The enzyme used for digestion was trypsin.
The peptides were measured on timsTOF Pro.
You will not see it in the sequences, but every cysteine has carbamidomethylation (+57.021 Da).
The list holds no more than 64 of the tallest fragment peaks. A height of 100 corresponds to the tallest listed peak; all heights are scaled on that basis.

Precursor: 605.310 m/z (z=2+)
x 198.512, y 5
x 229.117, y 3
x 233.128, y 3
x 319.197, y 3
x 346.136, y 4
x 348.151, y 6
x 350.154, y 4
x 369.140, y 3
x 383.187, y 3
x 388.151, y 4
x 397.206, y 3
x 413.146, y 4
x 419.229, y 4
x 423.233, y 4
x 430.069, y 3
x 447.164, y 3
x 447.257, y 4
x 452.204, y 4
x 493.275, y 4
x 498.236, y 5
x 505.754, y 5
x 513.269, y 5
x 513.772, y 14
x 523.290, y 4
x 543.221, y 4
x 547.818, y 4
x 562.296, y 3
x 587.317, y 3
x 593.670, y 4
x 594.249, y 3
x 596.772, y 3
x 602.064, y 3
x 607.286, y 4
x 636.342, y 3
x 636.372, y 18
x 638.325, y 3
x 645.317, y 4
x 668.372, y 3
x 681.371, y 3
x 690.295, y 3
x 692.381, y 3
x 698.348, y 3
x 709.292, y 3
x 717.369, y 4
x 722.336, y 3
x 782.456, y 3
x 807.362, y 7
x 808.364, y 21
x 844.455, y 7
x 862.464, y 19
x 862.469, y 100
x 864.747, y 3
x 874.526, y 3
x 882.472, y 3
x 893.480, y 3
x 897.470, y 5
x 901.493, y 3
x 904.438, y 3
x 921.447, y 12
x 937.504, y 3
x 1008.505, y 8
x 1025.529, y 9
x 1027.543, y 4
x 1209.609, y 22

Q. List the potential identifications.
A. SPYPEIGFTAK
Assignment confidence: confident

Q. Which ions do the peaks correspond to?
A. 319.20 is y3, 348.15 is b3, 397.21 is PEIG internal, 419.23 is IGFT internal, 513.27 is y9(2+), 523.29 is y5, 636.37 is y6, 844.46 is y8-H2O, 862.47 is y8, 1008.51 is y9-NH3, 1025.53 is y9, 1209.61 is precursor

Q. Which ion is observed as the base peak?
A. Ion y8 is the peak at m/z 862.469: the last 8 residues (PEIGFTAK), charge 1+.

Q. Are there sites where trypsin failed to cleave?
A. Missed cleavages: none.

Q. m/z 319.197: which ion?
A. m/z 319.197 is y3: the last 3 residues (TAK), charge 1+.